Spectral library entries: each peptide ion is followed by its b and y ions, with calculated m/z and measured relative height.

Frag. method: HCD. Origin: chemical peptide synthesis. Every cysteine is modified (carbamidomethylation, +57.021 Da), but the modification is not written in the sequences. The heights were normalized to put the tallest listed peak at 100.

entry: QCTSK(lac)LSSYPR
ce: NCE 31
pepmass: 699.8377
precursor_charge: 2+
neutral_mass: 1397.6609
mz_array: [175.119, 272.172, 390.144, 435.235, 461.753, 477.176, 522.267, 609.299, 612.782, 722.383, 790.376, 877.408, 922.499, 964.440, 1009.531, 1110.579]
intensity_array: [29, 57, 4, 14, 6, 1, 29, 100, 3, 99, 2, 1, 40, 1, 57, 64]
ann: ["y1", "y2", "b3", "y3", "y7++", "b4", "y4", "y5", "b10++", "y6", "b6", "b7", "y7", "b8", "y8", "y9"]

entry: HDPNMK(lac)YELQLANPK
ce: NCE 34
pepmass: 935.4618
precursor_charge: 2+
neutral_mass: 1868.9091
mz_array: [147.113, 244.166, 253.093, 358.208, 542.330, 670.388, 721.343, 795.345, 912.515, 958.409, 1075.578, 1087.451, 1200.535, 1275.694, 1441.678, 1617.830]
intensity_array: [33, 51, 100, 24, 18, 11, 54, 11, 13, 15, 16, 12, 11, 19, 12, 26]
ann: ["y1", "y2", "b2", "y3", "y5", "y6", "b11++", "b6", "y8", "b7", "y9", "b8", "b9", "y10", "b11", "y13"]

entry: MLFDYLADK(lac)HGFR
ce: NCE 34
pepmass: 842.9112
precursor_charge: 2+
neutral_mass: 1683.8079
mz_array: [175.119, 245.132, 322.187, 379.209, 392.200, 416.209, 451.728, 507.227, 508.270, 516.268, 589.801, 647.315, 670.291, 716.384, 720.849, 831.411, 902.448, 1015.532, 1178.595, 1293.622, 1440.691, 1553.775]
intensity_array: [38, 47, 5, 28, 3, 2, 3, 16, 7, 23, 8, 6, 4, 63, 11, 42, 100, 66, 44, 52, 44, 3]
ann: ["y1", "b2", "y2", "y3", "b3", "y6++", "y7++", "b4", "y8++", "y4", "y9++", "y10++", "b5", "y5", "y11++", "y6", "y7", "y8", "y9", "y10", "y11", "y12"]

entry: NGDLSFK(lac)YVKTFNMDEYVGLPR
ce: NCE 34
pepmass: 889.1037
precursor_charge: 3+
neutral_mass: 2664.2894
mz_array: [172.072, 175.119, 287.099, 400.183, 540.263, 997.463, 1090.048, 1112.517, 1133.564, 1190.106, 1247.620]
intensity_array: [23, 38, 91, 5, 6, 5, 43, 6, 100, 11, 7]
ann: ["b2", "y1", "b3", "b4", "y9++", "b8", "y17++", "b18++", "y18++", "y19++", "y20++"]

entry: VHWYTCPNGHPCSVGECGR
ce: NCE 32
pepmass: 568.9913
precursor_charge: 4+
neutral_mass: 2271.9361
mz_array: [175.119, 196.589, 232.140, 237.135, 289.621, 344.166, 392.171, 423.214, 462.687, 476.203, 511.213, 521.214, 529.547, 529.729, 578.235, 579.743, 586.277, 608.253, 626.769, 665.275, 675.296, 677.304, 687.325, 700.282, 713.801, 755.311, 764.336, 793.816, 798.827, 844.340, 847.356, 848.361, 876.872, 924.366, 925.872, 1021.409, 1021.419, 1058.451, 1087.441, 1115.473, 1158.478, 1215.499, 1252.532, 1329.542]
intensity_array: [9, 3, 9, 73, 3, 16, 36, 48, 1, 12, 24, 14, 1, 1, 93, 7, 25, 8, 2, 14, 1, 9, 23, 1, 100, 2, 13, 6, 6, 1, 8, 6, 1, 9, 1, 88, 88, 1, 1, 1, 3, 2, 3, 1]
ann: ["y1", "y3++", "y2", "b2", "y5++", "b5++", "y3", "b3", "y8++", "y13+++", "y9++", "y4", "y14+++", "b8++", "y5", "y10++", "b4", "y11++", "b10++", "y12++", "b11++", "y6", "b5", "b18+++", "y13++", "b12++", "y7", "y14++", "b13++", "y15++", "b6", "b14++", "b15++", "y8", "y16++", "b17++", "y9", "b8", "y18++", "b9", "y10", "y11", "b10", "y12"]

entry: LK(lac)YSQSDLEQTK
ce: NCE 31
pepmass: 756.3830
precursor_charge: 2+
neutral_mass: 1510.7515
mz_array: [147.113, 248.160, 314.207, 376.219, 390.200, 447.714, 477.271, 504.256, 505.262, 564.303, 599.783, 618.346, 632.806, 683.330, 733.373, 820.405, 894.420, 948.463, 1035.495, 1136.547, 1198.559, 1398.675]
intensity_array: [10, 12, 89, 21, 1, 92, 23, 1, 19, 2, 1, 13, 1, 1, 10, 19, 35, 19, 52, 1, 100, 4]
ann: ["y1", "y2", "b2", "y3", "b6++", "b7++", "b3", "b8++", "y4", "b4", "y10++", "y5", "b10++", "b11++", "y6", "y7", "b7", "y8", "y9", "b9", "y10", "y11"]

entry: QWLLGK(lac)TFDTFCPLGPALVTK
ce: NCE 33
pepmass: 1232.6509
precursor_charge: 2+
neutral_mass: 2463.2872
mz_array: [147.113, 248.160, 315.145, 347.229, 428.229, 460.313, 628.403, 685.424, 895.561]
intensity_array: [14, 19, 75, 23, 100, 17, 49, 95, 94]
ann: ["y1", "y2", "b2", "y3", "b3", "y4", "y6", "y7", "y9"]

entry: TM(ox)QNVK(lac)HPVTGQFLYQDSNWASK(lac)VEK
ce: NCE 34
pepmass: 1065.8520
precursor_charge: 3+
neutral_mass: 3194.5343
mz_array: [147.113, 249.090, 375.224, 575.340, 641.316, 662.372, 705.346, 733.409, 919.488, 927.435, 1120.563, 1123.556, 1235.590, 1363.649, 1409.684, 1526.712]
intensity_array: [83, 66, 61, 75, 35, 70, 44, 100, 50, 80, 95, 67, 93, 65, 41, 47]
ann: ["y1", "b2", "y3", "y4", "b11++", "y5", "b12++", "y6", "y7", "b7", "y9", "b9", "y10", "y11", "b12", "y12"]